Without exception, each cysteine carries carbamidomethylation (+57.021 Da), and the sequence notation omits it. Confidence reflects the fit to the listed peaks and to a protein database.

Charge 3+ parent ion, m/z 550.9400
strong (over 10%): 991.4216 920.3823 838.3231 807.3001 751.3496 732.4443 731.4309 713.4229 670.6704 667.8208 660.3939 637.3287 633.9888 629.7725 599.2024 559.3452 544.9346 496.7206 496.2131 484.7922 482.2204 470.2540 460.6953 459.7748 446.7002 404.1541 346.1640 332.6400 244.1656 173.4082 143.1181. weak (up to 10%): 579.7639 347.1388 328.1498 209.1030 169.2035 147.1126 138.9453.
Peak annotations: 404.1541 [b6++] | 807.3001 [b6] | 731.4309 [y7] | 244.1656 [y2] | 660.3939 [y6] | 460.6953 [b7++] | 559.3452 [y5] | 991.4216 [b8] | 544.9346 [precursor-H2O+++] | 920.3823 [b7] | 713.4229 [y7-H2O] | 346.1640 [b3] | 599.2024 [internal HWCN(deam)] | 496.2131 [b8++] | 209.1030 [b2] | 328.1498 [b3-H2O] | 147.1126 [y1]
Peptide: AHHWCN(deam)IATTTIPK
Reliability: very strong
Modified residues: deamidation on N6
Error: -0.1 ppm
Intensity explained: 65%
Observed mass: 1649.798 Da

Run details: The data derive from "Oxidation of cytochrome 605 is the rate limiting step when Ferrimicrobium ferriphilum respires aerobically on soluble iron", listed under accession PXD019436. The sample was sourced from Ferrimicrobium acidiphilum DSM 19497. The sample: strain: DSM 19497; material: cells. Proteins were cut into peptides with trypsin. Spectra from Orbitrap Fusion, fragmentation method HCD.